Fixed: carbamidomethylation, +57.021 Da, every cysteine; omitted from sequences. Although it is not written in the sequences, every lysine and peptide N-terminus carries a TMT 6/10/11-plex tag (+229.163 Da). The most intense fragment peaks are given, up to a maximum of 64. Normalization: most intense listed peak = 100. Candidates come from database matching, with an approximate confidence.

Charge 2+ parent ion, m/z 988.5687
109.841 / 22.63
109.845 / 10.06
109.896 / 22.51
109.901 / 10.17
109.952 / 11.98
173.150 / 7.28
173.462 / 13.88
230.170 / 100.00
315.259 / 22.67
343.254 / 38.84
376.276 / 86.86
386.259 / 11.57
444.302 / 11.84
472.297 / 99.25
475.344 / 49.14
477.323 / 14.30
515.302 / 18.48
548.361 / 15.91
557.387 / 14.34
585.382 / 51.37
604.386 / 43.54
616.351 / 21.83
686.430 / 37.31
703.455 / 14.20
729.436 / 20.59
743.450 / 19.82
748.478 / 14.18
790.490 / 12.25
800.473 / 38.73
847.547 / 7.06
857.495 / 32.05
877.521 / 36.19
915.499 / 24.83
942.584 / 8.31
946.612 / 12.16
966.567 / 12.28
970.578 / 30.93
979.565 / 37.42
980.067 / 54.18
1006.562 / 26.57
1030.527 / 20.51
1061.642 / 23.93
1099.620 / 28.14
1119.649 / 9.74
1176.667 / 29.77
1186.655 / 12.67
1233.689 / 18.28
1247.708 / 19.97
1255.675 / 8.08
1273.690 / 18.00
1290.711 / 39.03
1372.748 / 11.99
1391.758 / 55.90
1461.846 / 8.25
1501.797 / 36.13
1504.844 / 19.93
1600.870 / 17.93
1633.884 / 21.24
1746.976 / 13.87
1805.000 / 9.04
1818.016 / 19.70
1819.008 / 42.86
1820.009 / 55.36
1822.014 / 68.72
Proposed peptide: LEITGGGIESSVEVK [0.99]
Elemental formula: C81[13C]8H152N18[15N]2O29 | Calculated monoisotopic mass: 1975.1243 Da | Precursor error: -0.7 ppm | Matched intensity: 68% | Backbone bonds with an ion: 14 of 14 | Source protein: Testis-expressed protein 101 (TEX101, Q9BY14) | Taxon: Homo sapiens | Order not shown by the fragments: none
Peak assignments:
intact tag 230.170
b2 472.297
y1 376.276
y12 1391.758
parent-H2O++ 13C 980.067
b3 585.382
y2 475.344
y3 604.386
y11 1290.711
b1 343.254
b6 800.473
parent-H2O++ 979.565
b4 686.430
y6 877.521
b13 1501.797
b7 857.495
b8 970.578
y9 1176.667
b9 1099.620
y7 1006.562
a1 315.259
y14 1633.884
y13 1504.844
b5 743.450
y10 1233.689
b11 1273.690
b14 1600.870
a3 557.387
y4 703.455
b10 1186.655
y5 790.490
b12 1372.748
a2 444.302
y8 1119.649
a8 942.584
b11-H2O 1255.675

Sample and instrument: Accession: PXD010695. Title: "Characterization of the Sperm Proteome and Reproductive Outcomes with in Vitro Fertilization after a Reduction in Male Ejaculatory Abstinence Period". Origin (species): Homo sapiens. Sample conditions: material: sperm from semen; clinical group: normal. Enzymatic digestion was performed using trypsin. Acquisition details: instrument Orbitrap Fusion, fragmentation HCD.